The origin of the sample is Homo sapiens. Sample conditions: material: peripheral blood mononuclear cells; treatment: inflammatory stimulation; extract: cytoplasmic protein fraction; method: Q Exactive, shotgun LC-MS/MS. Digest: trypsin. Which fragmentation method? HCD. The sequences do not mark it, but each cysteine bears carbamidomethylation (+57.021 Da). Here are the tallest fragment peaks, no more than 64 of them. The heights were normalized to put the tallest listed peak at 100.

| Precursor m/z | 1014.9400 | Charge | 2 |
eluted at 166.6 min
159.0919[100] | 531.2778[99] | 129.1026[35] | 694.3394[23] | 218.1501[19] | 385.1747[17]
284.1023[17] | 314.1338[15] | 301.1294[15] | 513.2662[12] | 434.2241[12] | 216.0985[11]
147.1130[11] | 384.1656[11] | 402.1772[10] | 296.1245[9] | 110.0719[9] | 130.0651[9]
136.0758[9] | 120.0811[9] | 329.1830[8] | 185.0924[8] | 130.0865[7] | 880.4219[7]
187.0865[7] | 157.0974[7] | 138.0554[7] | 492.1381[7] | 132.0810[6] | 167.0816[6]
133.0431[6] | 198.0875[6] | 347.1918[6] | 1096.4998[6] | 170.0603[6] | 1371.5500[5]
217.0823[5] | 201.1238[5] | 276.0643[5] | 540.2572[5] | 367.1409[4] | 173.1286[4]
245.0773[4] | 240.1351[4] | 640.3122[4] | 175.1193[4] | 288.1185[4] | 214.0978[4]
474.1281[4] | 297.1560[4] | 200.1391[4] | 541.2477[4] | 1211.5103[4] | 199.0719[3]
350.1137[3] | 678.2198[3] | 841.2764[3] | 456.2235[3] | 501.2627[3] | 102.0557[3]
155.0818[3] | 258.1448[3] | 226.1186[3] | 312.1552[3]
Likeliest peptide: GVWNTVCDSEWYPSEAK via the M+1 peak - possible; or GVWN[Deamidated]TVCDSEWYPSEAK - unlikely
The extra dalton could be deamidation or an isotope peak.
Neutral mass: 2027.865 Da (M+1 peak)
Ion assignments under the best match: 102.0557 is imm E, 129.1026 is a2, 130.0865 is y1-NH3, 133.0431 is imm C(cam), 136.0758 is imm Y, 147.1130 is y1, 157.0974 is b2, 159.0919 is imm W, 167.0816 is internal-PS-H2O, 185.0924 is internal-PS, 198.0875 is internal-NT-H2O, 199.0719 is internal-SE-H2O, 200.1391 is y2-H2O, 201.1238 is y2-NH3, 216.0985 is internal-NT, 217.0823 is internal-SE, 218.1501 is y2, 276.0643 is internal-CD, 288.1185 is internal-SEA, 296.1245 is internal-PSE-H2O, 301.1294 is internal-WN, 314.1338 is internal-PSE, 329.1830 is y3-H2O, 347.1918 is y3, 384.1656 is internal-WNT-H2O, 385.1747 is internal-PSEA, 402.1772 is internal-WNT, 434.2241 is y4, 492.1381 is internal-CDSE, 513.2662 is y5-H2O, 531.2778 is y5, 540.2572 is b5-H2O, 541.2477 is b5-NH3, 640.3122 is b6-NH3, 694.3394 is y6, 880.4219 is y7, 1096.4998 is y9, 1211.5103 is y10, 1371.5500 is y11